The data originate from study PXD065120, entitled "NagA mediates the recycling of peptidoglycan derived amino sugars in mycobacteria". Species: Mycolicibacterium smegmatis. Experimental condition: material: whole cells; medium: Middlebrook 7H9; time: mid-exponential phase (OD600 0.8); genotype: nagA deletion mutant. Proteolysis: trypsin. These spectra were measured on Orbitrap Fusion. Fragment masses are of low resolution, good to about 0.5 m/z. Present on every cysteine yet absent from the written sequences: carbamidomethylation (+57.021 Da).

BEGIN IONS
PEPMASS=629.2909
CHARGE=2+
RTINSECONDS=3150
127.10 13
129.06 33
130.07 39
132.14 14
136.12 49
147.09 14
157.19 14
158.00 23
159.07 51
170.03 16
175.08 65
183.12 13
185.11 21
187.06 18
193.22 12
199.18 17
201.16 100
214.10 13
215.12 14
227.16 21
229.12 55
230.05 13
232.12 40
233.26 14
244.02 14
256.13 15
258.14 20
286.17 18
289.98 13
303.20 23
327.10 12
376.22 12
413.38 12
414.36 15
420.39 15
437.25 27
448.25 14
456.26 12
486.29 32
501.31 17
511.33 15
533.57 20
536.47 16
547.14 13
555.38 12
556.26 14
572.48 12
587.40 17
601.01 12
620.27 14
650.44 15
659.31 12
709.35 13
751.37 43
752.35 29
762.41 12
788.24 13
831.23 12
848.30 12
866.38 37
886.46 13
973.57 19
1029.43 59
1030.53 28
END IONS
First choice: VEYDTNVFDR [99%]
Modifications: none; Chemical formula: C55H80N14O20; Calculated mass: 1256.5673 Da; Share of listed intensity explained: 37%; Bonds covered: 6 of 9; Order not fixed by the main ion series: V1-E2, N6-V7, F8-D9
Peaks accounted for: 175.08 y(1), 437.25 y(3), 650.44 y(5), 751.37 y(6), 376.22 y(6) 2+, 866.38 y(7), 1029.43 y(8), 229.12 b(2), 157.19 y(1)-H2O, 201.16 a(2), 620.27 precursor-H2O 2+, 136.12 imm(Y), 1030.53 y(8) iso1